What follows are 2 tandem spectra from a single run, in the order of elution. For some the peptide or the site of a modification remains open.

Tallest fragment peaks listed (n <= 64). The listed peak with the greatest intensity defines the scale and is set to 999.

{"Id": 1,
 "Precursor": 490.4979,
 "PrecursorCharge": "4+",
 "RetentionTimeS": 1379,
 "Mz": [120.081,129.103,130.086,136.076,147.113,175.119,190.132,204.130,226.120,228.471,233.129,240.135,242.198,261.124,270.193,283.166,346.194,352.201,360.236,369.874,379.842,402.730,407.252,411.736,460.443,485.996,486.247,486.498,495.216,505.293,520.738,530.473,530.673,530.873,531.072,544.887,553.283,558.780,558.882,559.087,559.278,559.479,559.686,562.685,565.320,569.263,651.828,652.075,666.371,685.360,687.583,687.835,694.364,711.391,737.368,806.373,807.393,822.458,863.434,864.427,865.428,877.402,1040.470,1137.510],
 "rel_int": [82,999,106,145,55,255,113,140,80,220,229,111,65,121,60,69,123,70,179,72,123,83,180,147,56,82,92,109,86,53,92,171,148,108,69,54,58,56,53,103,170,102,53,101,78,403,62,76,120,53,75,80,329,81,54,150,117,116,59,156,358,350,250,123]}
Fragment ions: {"147.113": "y1 +K", "486.247": "y4 +VCH", "877.402": "y7 +QC(+31.99)K", "1040.470": "y8 +Y", "520.738": "y8++", "1137.510": "y9 +P", "569.263": "y9++", "379.842": "y9+++", "270.193": "b2 +RI", "407.252": "b3 +H", "204.130": "b3++", "565.320": "b5 +TG", "283.166": "b5++", "694.364": "b6 +E", "822.458": "b7 +K", "411.736": "b7++", "737.368": "b12++", "559.278": "b14+++ +VC", "129.103": "y1-H2O", "130.086": "y1-NH3", "402.730": "b7-H2O++", "242.198": "a2", "666.371": "a6", "485.996": "parent-H2O++++", "352.201": "internal IHT", "136.076": "immonium Y"}
Candidate sequences: {"RIHTGEKPYQC(+31.99)KVCHK": "probable, 85%"}
Monoisotopic mass: 1957.9615 Da | Mass error: +0.5 ppm

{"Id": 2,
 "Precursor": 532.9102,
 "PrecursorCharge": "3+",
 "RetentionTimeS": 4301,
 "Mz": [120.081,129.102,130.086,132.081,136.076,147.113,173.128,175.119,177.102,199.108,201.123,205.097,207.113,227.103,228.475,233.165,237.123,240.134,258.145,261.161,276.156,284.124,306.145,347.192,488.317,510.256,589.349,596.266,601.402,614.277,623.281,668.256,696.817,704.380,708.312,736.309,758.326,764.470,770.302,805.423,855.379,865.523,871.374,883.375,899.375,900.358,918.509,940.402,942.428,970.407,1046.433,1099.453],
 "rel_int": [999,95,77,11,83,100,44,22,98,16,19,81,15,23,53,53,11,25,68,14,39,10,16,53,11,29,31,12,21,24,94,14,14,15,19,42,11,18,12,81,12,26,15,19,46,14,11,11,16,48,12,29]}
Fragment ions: {"147.113": "y1 +K", "276.156": "y2 +E", "347.192": "y3 +A", "510.256": "y4 +Y", "623.281": "y11++", "696.817": "y12++ +F", "205.097": "b2 +FG", "129.102": "y1-H2O", "130.086": "y1-NH3", "258.145": "y2-H2O", "614.277": "y11-H2O++", "177.102": "a2", "120.081": "immonium F", "136.076": "immonium Y"}
Candidate sequences: {"FGFPEGSVELYAEK plus an aluminium ion in place of three protons (+23.958 Da), site not determined": "possible, 40%"}

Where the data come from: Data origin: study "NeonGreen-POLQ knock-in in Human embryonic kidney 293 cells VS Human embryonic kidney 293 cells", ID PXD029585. The sample originates from Homo sapiens. Conditions of this sample: strain: HEK-293T; material: nuclear extract; extract: mNeonGreen-Trap immunoprecipitation. Digested with trypsin. The fragmentation method was HCD, and the measurements were made on Orbitrap Exploris 480.